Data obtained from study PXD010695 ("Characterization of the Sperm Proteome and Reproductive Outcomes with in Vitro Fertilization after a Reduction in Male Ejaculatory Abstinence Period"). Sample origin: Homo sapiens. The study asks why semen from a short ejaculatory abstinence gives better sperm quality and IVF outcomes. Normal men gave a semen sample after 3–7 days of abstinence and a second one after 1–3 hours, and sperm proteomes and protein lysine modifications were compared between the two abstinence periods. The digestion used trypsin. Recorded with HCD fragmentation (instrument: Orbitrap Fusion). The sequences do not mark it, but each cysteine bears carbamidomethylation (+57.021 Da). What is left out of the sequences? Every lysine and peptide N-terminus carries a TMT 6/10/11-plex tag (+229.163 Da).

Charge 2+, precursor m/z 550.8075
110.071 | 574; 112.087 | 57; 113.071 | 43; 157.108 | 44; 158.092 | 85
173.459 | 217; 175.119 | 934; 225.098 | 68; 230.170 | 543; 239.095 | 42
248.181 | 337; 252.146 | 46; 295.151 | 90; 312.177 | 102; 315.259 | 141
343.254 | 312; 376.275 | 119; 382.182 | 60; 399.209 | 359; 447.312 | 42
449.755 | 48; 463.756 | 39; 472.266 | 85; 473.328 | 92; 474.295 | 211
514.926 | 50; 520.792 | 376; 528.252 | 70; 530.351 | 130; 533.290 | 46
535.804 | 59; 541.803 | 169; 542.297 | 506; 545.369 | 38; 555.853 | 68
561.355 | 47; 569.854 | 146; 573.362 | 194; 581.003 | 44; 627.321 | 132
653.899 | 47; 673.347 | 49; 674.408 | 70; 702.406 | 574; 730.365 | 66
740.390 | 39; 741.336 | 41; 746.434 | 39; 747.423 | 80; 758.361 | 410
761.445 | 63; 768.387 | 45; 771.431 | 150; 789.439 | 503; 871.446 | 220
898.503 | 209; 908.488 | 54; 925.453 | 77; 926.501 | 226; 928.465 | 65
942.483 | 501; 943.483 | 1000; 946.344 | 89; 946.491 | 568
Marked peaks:
  110.071 immonium H
  112.087 immonium R-NH3
  157.108 y1-H2O
  158.092 y1-NH3
  175.119 y1
  225.098 internal-SH
  230.170 cleaved tag
  295.151 y2-NH3
  312.177 y2
  315.259 a1
  343.254 b1
  382.182 y3-NH3
  399.209 y3
  463.756 b6 2+
  474.295 b2
  528.252 y4
  541.803 p-H2O 2+
  542.297 p-NH3 2+
  545.369 a3
  573.362 b3
  627.321 y5
  674.408 a4
  702.406 b4
  741.336 y6-NH3
  758.361 y6
  761.445 a5
  771.431 b5-H2O
  789.439 b5
  898.503 a6
  908.488 b6-H2O
  926.501 b6
Peptide: LMVESHR
Estimated probability: 99%
Elemental formula: C44[13C]4H82N13[15N]O13S
Precursor error: -0.6 ppm
Intensity explained: 59%
Bond coverage: 6 of 6
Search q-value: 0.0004
Source protein: Galactokinase (GALK1, P51570)
Location: 306-312
Organism: Homo sapiens
Order not fixed by the main ion series: none